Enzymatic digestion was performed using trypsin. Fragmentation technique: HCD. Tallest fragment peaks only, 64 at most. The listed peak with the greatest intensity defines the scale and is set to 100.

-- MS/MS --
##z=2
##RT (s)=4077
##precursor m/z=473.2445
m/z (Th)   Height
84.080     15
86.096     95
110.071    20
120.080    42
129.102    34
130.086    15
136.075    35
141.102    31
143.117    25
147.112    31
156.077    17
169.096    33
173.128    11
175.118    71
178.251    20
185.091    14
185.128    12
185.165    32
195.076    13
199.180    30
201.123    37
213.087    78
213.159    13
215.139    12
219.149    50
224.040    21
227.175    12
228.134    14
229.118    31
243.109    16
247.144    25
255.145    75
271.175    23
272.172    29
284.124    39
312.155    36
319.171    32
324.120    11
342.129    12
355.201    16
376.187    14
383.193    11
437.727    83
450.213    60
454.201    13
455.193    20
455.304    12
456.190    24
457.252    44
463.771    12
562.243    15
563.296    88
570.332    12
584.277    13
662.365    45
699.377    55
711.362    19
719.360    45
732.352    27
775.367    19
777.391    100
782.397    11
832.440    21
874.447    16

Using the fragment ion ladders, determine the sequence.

With m/z 473.2445 and charge 2+, the precursor has a neutral mass of 944.474 Da.

y series, C-terminal residue first, counted from water plus a proton (19.018):
y1 175.118: +156.100 = R
y3 319.171: +144.053 = tentatively G + S, order unknown
y4 450.213: +131.042 = M
y5 563.296: +113.083 = L/I
y6 662.365: +99.069 = V
y7 777.391: +115.026 = D
y8 874.447: +97.056 = P
Gap between the last y ion and the whole peptide (MH+): 71.03 = A

b series, N-terminal end first, starting from the mass of a proton (1.007):
b2 169.096: +168.089 = tentatively A + P, order unknown
b3 284.124: +115.028 = D
b4 383.193: +99.069 = V

These steps get as far as APDVLM<gap 144.053>R, leaving the gaps open. Mass does not tell L from I, so L stands for either.

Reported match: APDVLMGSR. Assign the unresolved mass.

The gap of 144.053 is GS, calculated 144.053.
The whole peptide comes to 944.475 Da, against 944.474 measured.

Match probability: 0.99
Annotation:
777.391 y7
86.096 imm L/I
563.296 y5
437.727 y8^2
175.118 y1
450.213 y4
662.365 y6
284.124 b3
312.155 int PDV
169.096 b2
319.171 y3
141.102 a2
874.447 y8
383.193 b4